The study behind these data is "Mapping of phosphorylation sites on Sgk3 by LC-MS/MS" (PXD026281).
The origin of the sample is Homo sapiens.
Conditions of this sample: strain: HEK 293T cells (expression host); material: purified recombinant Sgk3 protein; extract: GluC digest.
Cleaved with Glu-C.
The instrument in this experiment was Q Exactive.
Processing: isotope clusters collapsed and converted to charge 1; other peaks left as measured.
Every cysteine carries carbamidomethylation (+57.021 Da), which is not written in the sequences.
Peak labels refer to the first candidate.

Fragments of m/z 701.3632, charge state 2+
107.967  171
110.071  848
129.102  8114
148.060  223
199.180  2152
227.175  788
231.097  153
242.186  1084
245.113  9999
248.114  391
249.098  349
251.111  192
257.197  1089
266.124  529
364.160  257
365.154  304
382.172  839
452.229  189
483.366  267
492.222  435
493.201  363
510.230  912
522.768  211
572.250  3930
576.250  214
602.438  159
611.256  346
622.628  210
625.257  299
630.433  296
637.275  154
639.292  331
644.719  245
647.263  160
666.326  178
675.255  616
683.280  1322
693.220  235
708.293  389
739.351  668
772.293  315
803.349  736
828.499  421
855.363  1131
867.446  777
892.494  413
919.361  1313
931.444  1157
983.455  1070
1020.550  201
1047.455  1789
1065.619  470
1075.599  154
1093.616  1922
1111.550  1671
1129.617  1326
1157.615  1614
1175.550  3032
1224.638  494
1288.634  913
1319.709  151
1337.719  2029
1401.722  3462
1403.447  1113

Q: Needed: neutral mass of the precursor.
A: The m/z less the proton mass (1.00728), all multiplied by 2, is 1400.712 Da.

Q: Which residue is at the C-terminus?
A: The residue is glutamate (E).

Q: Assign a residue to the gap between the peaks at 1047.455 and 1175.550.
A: The difference is 128.095, which corresponds to lysine (K), residue mass 128.095.

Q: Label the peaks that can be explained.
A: {"148.060": "y1 +E", "245.113": "y2 +P", "382.172": "y3 +H", "510.230": "y4 +Q", "625.257": "y5 +D", "772.293": "y6 +M(ox)", "919.361": "y7 +F", "1047.455": "y8 +K", "1175.550": "y9 +K", "1288.634": "y10 +L", "227.175": "b2 +IL", "483.366": "b4 +KK", "630.433": "b5 +F", "892.494": "b7 +M(ox)D", "1020.550": "b8 +Q", "1157.615": "b9 +H", "364.160": "y3-H2O", "492.222": "y4-H2O", "493.201": "y4-NH3", "708.293": "y6-CH4SO", "855.363": "y7-CH4SO", "983.455": "y8-CH4SO", "1111.550": "y9-CH4SO", "1224.638": "y10-CH4SO", "828.499": "b7-CH4SO", "1093.616": "b9-CH4SO", "199.180": "a2", "602.438": "a5", "1129.617": "a9", "1401.722": "parent", "242.186": "LK internal", "257.197": "KK internal", "266.124": "QH internal", "110.071": "imm(H)"}

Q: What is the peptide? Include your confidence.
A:
- ILKKFM(ox)DQHPE, probability 99%

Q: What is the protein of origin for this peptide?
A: Nuclear migration protein nudC (NUDC, Q9Y266), residues 312 to 322.

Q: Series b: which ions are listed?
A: b2, b4, b5, b7, b8 and b9.

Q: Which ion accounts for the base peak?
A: m/z 245.113 is assigned as y2, that is, the last 2 residues (PE), charge 1+.

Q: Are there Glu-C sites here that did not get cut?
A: None were missed.